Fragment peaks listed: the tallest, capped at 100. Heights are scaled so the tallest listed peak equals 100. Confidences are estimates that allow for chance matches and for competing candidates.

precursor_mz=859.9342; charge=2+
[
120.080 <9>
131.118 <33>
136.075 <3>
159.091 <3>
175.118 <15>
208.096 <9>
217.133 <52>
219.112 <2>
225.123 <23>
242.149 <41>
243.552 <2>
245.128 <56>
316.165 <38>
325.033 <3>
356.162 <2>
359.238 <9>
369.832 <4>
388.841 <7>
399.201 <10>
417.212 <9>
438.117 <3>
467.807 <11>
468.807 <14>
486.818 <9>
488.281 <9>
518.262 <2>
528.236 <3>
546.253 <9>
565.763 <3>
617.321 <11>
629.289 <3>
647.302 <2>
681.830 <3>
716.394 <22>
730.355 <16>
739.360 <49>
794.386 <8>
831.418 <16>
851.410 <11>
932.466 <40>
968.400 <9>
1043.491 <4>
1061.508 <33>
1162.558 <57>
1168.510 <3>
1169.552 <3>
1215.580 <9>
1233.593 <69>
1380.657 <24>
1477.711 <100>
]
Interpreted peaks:
* 175.118 = y1 +R
* 359.238 = y3 +AL
* 488.281 = y4 +E
* 617.321 = y5 +E
* 716.394 = y6 +V
* 831.418 = y7 +D
* 932.466 = y8 +T
* 1061.508 = y9 +E
* 1162.558 = y10 +T
* 1233.593 = y11 +A
* 1380.657 = y12 +F
* 1477.711 = y13 +P
* 739.360 = y13++
* 242.149 = b2 +LQ
* 1043.491 = y9-H2O
* 1215.580 = y11-H2O
* 681.830 = y12-H2O++
* 730.355 = y13-H2O++
* 794.386 = y14-H2O++
* 225.123 = b2-NH3
* 851.410 = p-NH3++
* 217.133 = internal PF-CO
* 219.112 = internal FA
* 245.128 = internal PF
* 316.165 = internal PFA
* 417.212 = internal PFAT
* 546.253 = internal PFATE
* 647.302 = internal PFATET
* 120.080 = Imm-F
Match: LQPFATETDVEEALR, 99%
Mass error: +0.9 ppm | Cleavages seen: 12 of 14 | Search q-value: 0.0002 | Protein match: DNA replication licensing factor mcm5-A (mcm5-a, P55862) | Species: Xenopus laevis | Precursor neutral mass: 1717.854 Da | Residues the ladder does not order: L1-Q2, A13-L14

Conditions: Sample species: Xenopus laevis. Cleavage enzyme: trypsin. Analysis was carried out on Q Exactive Plus.